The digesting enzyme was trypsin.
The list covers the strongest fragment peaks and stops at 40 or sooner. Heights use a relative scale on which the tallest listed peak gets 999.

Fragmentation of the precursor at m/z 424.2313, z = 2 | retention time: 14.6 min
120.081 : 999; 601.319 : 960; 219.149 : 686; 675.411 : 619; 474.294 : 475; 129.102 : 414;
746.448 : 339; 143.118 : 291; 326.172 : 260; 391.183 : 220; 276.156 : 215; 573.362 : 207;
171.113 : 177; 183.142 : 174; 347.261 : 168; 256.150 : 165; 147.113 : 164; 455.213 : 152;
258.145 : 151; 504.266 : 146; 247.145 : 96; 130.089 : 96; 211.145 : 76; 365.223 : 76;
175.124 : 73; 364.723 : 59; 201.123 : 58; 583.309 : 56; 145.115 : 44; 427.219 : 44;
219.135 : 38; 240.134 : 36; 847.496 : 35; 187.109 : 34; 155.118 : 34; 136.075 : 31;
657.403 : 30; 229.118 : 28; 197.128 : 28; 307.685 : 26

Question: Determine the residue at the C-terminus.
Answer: Residue: lysine (K).

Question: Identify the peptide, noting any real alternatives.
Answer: FVPLDEK [near certain, 99%]

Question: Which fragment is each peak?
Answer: imm F 120.081; y5 601.319; a2 219.149; y1-H2O 129.102; int(PLD) 326.172; y3 391.183; y2 276.156; y1 147.113; int(PLDE) 455.213; y2-H2O 258.145; y4 504.266; b2 247.145; y1-NH3 130.089; int(PL) 211.145; int(LD-CO) 201.123; y5-H2O 583.309; int(LD) 229.118; int(VP) 197.128

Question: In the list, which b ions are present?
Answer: b2.

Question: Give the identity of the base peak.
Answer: You are looking at imm F at m/z 120.081, which corresponds to the immonium ion of phenylalanine.